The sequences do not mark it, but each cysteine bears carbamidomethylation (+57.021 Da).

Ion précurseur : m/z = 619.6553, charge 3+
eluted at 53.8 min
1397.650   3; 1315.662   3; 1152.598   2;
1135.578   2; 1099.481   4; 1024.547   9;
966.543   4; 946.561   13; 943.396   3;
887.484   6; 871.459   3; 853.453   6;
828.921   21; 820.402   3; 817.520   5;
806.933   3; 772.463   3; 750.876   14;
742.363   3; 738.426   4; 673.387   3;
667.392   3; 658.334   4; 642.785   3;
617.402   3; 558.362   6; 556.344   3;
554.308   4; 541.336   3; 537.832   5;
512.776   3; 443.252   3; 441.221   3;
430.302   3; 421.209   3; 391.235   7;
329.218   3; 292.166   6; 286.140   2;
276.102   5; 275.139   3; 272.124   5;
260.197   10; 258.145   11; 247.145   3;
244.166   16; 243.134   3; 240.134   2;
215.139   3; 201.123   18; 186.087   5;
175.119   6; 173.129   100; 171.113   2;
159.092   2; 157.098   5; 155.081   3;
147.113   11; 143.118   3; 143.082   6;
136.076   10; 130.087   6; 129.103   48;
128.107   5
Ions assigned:
| m/z | ion |
|---|---|
| 147.113 | y1 +K |
| 260.197 | y2 +L |
| 430.302 | y4 +GL |
| 558.362 | y5 +Q |
| 673.387 | y6 +D |
| 772.463 | y7 +V |
| 887.484 | y8 +D |
| 1024.547 | y9 +H |
| 512.776 | y9++ |
| 1152.598 | y10 +Q |
| 1315.662 | y11 +Y |
| 658.334 | y11++ |
| 750.876 | y13++ +GQ |
| 828.921 | y15++ +GV |
| 201.123 | b2 +SI |
| 258.145 | b3 +G |
| 129.103 | y1-H2O |
| 130.087 | y1-NH3 |
| 541.336 | y5-NH3 |
| 1135.578 | y10-NH3 |
| 742.363 | y13-NH3++ |
| 820.402 | y15-NH3++ |
| 240.134 | b3-H2O |
| 173.129 | a2 |
| 143.118 | internal IG-CO |
| 157.098 | internal GV |
| 171.113 | internal IG |
| 186.087 | internal GQ |
| 136.076 | imm. Y |
Peptide candidates:
1. SIGVGQYQHDVDQGLLK (0.99)
Modifications: none | Formula: C81H129N23O27 | Calculated mass: 1855.9428 Da | Precursor error: +0.7 ppm | Backbone bonds with an ion: 13 of 16 | Measured neutral mass: 1855.944 Da | Residues the ladder does not order: S1-I2, G5-Q6, G14-L15

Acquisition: Sample origin: Myxococcus xanthus DK 1622. Sample conditions: strain: DK1622 derivative. Digested with trypsin. Measured on Q Exactive.